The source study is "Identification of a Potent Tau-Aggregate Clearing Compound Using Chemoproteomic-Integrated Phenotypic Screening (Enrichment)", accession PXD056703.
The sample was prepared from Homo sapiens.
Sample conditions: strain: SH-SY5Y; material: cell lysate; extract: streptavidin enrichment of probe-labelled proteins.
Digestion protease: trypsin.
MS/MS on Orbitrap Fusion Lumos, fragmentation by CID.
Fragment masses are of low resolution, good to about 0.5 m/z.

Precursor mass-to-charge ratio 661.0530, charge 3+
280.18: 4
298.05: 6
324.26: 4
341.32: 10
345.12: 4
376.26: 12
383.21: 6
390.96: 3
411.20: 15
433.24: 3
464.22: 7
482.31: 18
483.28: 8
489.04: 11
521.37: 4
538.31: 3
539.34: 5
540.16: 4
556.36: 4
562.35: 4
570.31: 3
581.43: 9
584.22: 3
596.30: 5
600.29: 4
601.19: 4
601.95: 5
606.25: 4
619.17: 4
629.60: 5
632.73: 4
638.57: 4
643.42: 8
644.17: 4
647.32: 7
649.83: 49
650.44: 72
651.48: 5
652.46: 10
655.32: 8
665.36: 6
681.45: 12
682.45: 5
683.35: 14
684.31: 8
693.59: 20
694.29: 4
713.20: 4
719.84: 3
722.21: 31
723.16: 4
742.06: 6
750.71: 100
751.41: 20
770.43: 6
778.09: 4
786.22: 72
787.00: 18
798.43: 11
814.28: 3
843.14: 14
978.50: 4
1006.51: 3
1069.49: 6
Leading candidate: SPLLAGGSPPQPVVPAHK[TMT6plex] 99%
Chemical formula: C88[13C]4H150N23[15N]O24
Theoretical neutral mass: 1980.1359 Da
Precursor error: +0.6 ppm
Bond coverage: 8 of 17
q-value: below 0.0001
Source protein: Nucleoporin NUP35 (NUP35, Q8NFH5)
Location: 66-83
Measured neutral mass: 1980.137 Da
Residues the ladder does not order: S1-L4, P9-Q11, P12-V14, P15-H17
Fragment ions: y1 376.26; y4 681.45; y4^2+ 341.32; y7^2+ 489.04; y10^2+ 649.83; y11^2+ 693.59; y12^2+ 722.21; y13^2+ 750.71; y14^2+ 786.22; b4 411.20; b5 482.31; b6 539.34; b7 596.30; b8 683.35; b3-H2O 280.18; b6-H2O 521.37; b8-H2O 665.36; b5 M+1 483.28; y4 M+1 682.45; b8 M+1 684.31